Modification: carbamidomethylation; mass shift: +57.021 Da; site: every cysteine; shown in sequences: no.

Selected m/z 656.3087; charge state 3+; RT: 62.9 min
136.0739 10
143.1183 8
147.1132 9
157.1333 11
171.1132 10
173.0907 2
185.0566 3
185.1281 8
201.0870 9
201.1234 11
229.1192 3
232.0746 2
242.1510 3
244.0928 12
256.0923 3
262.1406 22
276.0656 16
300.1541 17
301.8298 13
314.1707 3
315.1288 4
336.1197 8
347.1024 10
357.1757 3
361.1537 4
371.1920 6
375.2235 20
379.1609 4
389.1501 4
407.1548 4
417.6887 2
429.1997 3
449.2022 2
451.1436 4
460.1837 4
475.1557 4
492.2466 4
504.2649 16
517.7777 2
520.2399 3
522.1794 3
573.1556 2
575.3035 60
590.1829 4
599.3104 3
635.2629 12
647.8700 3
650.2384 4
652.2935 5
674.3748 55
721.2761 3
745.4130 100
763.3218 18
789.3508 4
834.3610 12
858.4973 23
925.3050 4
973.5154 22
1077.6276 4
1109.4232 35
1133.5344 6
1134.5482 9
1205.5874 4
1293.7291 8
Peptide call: IADGYDQACDIAVAELDK (prob. 99%)
Modified residues: only the fixed ones
Calculated mass: 1965.8990 Da
Mass error: +2.7 ppm
Bonds covered: 16 of 17
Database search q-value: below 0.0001
Protein: T-complex protein 1 subunit epsilon (SMACR_06155, A0A8S8ZFU0)
Neutral mass: 1965.904 Da
Order taken from the database: I1-A2
Identified fragments: {"136.0739": "imm. Y", "143.1183": "int(AV-28)", "147.1132": "y1", "157.1333": "a2", "171.1132": "int(AV)", "173.0907": "int(AE-28)", "185.1281": "b2", "201.0870": "int(AE)", "201.1234": "int(DI-28)", "229.1192": "int(DI)", "232.0746": "int(AC)", "242.1510": "int(AVA)", "244.0928": "int(DQ)", "262.1406": "y2", "276.0656": "int(CD)", "300.1541": "b3", "314.1707": "int(AEL)", "315.1288": "int(DQA)", "336.1197": "int(DGY)", "347.1024": "int(ACD)", "357.1757": "b4", "371.1920": "int(AVAE)", "375.2235": "y3", "389.1501": "int(CDI)", "407.1548": "int(YDQ)", "429.1997": "int(AELD)", "451.1436": "int(DGYD)", "460.1837": "int(ACDI)", "492.2466": "a5", "504.2649": "y4", "520.2399": "b5", "575.3035": "y5", "635.2629": "b6", "674.3748": "y6", "745.4130": "y7", "763.3218": "b7", "834.3610": "b8", "858.4973": "y8", "973.5154": "y9", "1109.4232": "b10", "1133.5344": "y10"}

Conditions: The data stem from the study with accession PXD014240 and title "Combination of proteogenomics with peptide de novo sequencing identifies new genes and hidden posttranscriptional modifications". The sample material stems from Sordaria macrospora. Protein cleavage by trypsin.